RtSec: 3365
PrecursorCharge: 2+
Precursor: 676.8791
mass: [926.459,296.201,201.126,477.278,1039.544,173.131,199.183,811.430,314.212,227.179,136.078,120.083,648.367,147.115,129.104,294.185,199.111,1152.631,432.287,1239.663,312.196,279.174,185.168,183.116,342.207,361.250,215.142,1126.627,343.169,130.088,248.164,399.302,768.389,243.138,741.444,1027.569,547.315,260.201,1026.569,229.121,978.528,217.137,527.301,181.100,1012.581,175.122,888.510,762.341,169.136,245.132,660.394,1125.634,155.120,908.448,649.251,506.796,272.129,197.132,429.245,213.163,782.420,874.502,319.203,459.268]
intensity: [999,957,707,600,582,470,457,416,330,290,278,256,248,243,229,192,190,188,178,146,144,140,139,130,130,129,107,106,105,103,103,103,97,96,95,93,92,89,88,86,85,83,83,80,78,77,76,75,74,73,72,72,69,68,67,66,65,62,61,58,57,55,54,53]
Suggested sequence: LSLLDYTDATIK (prob. 99%)
PTMs: none
Molecular formula: C61H101N13O21
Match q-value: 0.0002
Peaks accounted for:
129.104	y1-H2O
130.088	y1-NH3
136.078	imm. Y
147.115	y1
173.131	a2
183.116	b2-H2O
197.132	int(TI-H2O)
199.183	int(LL-CO)
201.126	b2
215.142	int(TI)
227.179	int(LL)
229.121	int(LD)
260.201	y2
296.201	b3-H2O
314.212	b3
342.207	int(LLD)
361.250	y3
432.287	y4
547.315	y5
648.367	y6
811.430	y7
908.448	y8-H2O
926.459	y8
1039.544	y9
1152.631	y10
1239.663	y11

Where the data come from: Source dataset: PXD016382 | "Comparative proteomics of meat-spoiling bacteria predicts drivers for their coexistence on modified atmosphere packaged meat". Conditions of this sample: material: bacterial cells; medium: meat simulation medium; time: exponential growth phase. The proteins underwent trypsin digestion. Acquisition details: instrument Q Exactive HF-X, fragmentation HCD.